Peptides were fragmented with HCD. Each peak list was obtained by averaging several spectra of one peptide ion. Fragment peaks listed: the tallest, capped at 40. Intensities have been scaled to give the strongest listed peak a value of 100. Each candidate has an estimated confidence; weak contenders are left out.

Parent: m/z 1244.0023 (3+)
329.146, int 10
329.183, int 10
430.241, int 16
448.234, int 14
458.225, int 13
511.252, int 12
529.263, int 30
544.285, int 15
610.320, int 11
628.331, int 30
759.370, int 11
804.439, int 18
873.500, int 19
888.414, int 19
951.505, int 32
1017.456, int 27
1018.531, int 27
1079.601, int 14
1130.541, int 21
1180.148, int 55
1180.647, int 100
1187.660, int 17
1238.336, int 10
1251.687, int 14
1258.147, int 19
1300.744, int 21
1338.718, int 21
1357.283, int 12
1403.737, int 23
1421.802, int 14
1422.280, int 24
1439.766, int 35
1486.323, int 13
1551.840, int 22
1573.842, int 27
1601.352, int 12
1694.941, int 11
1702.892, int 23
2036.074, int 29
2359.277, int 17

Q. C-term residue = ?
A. Arginine (R).

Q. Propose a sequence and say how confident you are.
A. SLQEAVMEEIIKPILPAEWLTSATKFFINPTGR (confidence 99%)

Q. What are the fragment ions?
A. {"int QEA": 329.146, "b3": 329.183, "y4": 430.241, "b4": 458.225, "b5-H2O": 511.252, "b5": 529.263, "y5": 544.285, "b6-H2O": 610.320, "b6": 628.331, "b7": 759.370, "y7": 804.439, "b8": 888.414, "y8": 951.505, "b9": 1017.456, "y18(2+)": 1018.531, "y9": 1079.601, "b10": 1130.541, "y21(2+)": 1180.148, "y10": 1180.647, "precursor-NH3(3+)": 1238.336, "y11": 1251.687, "y23(2+)": 1300.744, "y12": 1338.718, "y24(2+)": 1357.283, "y25(2+)": 1421.802, "y25(2+) iso1": 1422.280, "y13": 1439.766, "y26(2+)": 1486.323, "y27(2+)": 1551.840, "b15": 1694.941, "y18": 2036.074, "y21": 2359.277}